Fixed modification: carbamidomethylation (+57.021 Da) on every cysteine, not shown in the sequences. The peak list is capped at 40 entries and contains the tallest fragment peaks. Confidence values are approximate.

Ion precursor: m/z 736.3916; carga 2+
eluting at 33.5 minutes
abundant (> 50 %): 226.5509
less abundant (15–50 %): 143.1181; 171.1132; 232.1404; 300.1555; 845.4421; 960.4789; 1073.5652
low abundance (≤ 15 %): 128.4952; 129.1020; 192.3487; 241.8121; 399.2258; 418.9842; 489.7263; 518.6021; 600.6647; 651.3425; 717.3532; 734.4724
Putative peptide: AVEVLDKQELDGR - 0.99
PTMs: none
Calculated mass: 1470.7678 Da
Intensity explained: 55%
Residues the ladder does not order: A1-V2, Q8-D11, G12-R13
Assigned peaks: a2 = 143.1181; b2 = 171.1132; y2 = 232.1404; b3 = 300.1555; b4 = 399.2258; y11(2+) = 651.3425; y6 = 717.3532; y7 = 845.4421; y8 = 960.4789; y9 = 1073.5652

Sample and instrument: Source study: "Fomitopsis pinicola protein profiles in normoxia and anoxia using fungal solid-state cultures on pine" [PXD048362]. The sample was obtained from Fomitopsis pinicola. Protease for the digest: trypsin. Data acquired on Orbitrap Exploris 480.